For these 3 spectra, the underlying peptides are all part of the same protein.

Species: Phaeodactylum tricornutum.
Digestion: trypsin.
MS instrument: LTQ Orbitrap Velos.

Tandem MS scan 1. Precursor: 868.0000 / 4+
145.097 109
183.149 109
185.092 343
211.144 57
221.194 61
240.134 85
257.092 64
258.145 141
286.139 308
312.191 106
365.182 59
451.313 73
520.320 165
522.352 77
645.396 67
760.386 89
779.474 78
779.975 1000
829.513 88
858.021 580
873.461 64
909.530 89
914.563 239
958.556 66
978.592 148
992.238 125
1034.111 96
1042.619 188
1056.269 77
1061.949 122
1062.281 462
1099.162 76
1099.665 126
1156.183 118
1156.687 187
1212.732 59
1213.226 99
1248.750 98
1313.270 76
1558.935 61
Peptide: (+42.01)-AATPITFTEALNLQQLGVPEAAIK(+304.21)HGK(+304.21)
P(correct): 99%
Fragment ions: [(779.975, "y9(2+)"), (858.021, "y11(2+)"), (185.092, "b2"), (286.139, "b3"), (914.563, "y12(2+)"), (1042.619, "y14(2+)"), (1156.687, "y16(2+)+i"), (520.320, "y9(3+)"), (978.592, "y13(2+)"), (258.145, "a3"), (1099.665, "y15(2+)+i"), (1061.949, "y24(3+)"), (1156.183, "y16(2+)"), (183.149, "int PI-CO"), (312.191, "int TPI"), (1213.226, "y17(2+)+i"), (1034.111, "y14-NH3(2+)"), (829.513, "y10(2+)"), (1099.162, "y15(2+)"), (451.313, "y1"), (645.396, "y3"), (1558.935, "y9"), (365.182, "b4-H2O"), (1212.732, "y17(2+)"), (211.144, "int PI")]

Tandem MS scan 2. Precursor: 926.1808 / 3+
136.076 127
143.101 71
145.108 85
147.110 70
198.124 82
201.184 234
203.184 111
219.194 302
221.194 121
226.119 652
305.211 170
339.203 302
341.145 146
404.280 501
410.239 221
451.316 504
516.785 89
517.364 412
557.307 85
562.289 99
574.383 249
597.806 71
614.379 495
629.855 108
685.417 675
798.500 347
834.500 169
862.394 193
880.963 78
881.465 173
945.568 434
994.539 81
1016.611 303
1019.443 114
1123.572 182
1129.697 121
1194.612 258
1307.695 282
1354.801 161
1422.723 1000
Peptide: (+304.21)-VLGPYC(+57.02)EALDPQLAFIAYK(+304.21)
P(correct): 99%
Fragment ions: [(1422.723, "b10"), (685.417, "y3"), (226.119, "int PQ"), (451.316, "y1"), (404.280, "b1"), (614.379, "y2"), (945.568, "y5"), (517.364, "b2"), (798.500, "y4"), (1016.611, "y6"), (339.203, "int PQL"), (1307.695, "b9"), (1194.612, "b8"), (574.383, "b3"), (410.239, "int PQLA"), (1123.572, "b7"), (305.211, "tag ion"), (834.500, "b5"), (1354.801, "y9"), (341.145, "int DPQ"), (136.076, "imm(Y)"), (1129.697, "y7"), (557.307, "int PQLAF"), (198.124, "int PQ-CO"), (994.539, "b6")]

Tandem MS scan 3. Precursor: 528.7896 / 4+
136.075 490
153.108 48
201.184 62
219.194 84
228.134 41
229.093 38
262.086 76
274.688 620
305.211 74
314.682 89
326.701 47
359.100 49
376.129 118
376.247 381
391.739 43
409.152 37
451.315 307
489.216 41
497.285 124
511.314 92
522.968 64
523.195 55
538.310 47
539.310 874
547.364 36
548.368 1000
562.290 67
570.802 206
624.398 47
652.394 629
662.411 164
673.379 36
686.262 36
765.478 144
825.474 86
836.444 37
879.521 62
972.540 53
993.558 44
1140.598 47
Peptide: (+304.21)-AYLLNNM(+15.99)FYNPK(+304.21)
P(correct): 99%
Fragment ions: [(548.368, "y2"), (539.310, "b2"), (652.394, "b3"), (274.688, "y2(2+)"), (136.075, "imm(Y)"), (376.247, "b1"), (451.315, "y1"), (662.411, "y3"), (765.478, "b4"), (376.129, "int NNM(+15.99)"), (511.314, "a2"), (825.474, "y4"), (262.086, "int NM(+15.99)"), (305.211, "tag ion"), (879.521, "b5"), (523.195, "int NNM(+15.99)F"), (972.540, "y5"), (1140.598, "b7"), (624.398, "a3"), (993.558, "b6"), (228.134, "int LN"), (229.093, "int NN"), (409.152, "int NM(+15.99)F")]

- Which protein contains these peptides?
  Clathrin heavy chain (CHC, B7G4Y3).